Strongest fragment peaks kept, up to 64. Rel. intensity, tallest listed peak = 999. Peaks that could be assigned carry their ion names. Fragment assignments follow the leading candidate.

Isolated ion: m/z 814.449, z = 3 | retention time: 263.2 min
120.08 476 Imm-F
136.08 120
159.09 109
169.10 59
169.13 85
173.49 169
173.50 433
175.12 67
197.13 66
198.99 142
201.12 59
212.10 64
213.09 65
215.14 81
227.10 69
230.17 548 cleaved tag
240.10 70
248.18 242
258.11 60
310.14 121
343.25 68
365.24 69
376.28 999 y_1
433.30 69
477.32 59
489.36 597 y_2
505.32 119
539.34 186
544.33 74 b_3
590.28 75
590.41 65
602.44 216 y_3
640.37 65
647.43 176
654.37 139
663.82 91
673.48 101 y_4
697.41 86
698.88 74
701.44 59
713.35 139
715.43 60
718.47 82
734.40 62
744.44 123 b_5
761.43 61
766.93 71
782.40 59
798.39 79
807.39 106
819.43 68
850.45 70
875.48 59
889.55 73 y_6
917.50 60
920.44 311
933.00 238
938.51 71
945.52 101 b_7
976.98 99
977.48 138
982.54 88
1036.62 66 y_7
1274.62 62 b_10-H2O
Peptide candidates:
* [+229.1629]-SVQSLSNMDTIFSEALLK[+229.1629]	0.99
Intensity explained: 39%; Neutral mass: 2440.325 Da

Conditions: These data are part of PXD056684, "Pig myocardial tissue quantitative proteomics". The sample was taken from Sus scrofa domesticus. The sample: strain: Large White; material: myocardial tissue. The proteins were cleaved with trypsin. Instrument: Orbitrap Fusion, HCD.